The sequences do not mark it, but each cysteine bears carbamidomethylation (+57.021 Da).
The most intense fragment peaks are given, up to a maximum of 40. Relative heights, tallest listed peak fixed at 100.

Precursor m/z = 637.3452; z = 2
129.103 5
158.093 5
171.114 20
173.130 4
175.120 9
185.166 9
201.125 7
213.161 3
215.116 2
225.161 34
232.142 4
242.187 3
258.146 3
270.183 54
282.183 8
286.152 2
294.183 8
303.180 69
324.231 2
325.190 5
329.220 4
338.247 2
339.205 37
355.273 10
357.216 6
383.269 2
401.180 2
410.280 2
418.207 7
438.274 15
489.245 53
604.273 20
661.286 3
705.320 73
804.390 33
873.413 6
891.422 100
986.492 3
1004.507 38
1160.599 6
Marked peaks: 175.120 is y1, 232.142 is y2, 303.180 is y3, 418.207 is y4, 489.245 is y5, 604.273 is y6, 705.320 is y7, 804.390 is y8, 891.422 is y9, 1004.507 is y10, 1160.599 is y12, 171.114 is b2, 270.183 is b3, 383.269 is b4, 158.093 is y1-NH3, 215.116 is y2-NH3, 286.152 is y3-NH3, 401.180 is y4-NH3, 873.413 is y9-H2O, 986.492 is y10-H2O, 242.187 is a3, 355.273 is a4, 173.130 is int IS-CO, 185.166 is int VI-CO, 201.125 is int IS, 213.161 is int VI, 357.216 is int GVIS
ID: IGVISVTDADAGR (0.99)
Mods: none
Precursor mass error: +6.6 ppm
Share of listed intensity explained: 81%
Bond coverage: 12 of 12
Protein: Protocadherin-20 (PCDH20, Q8N6Y1)
Organism: Homo sapiens
Precursor neutral mass: 1272.676 Da
Residues whose order the peaks leave open: none

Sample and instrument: The sample was taken from Homo sapiens. Dissociation method: HCD.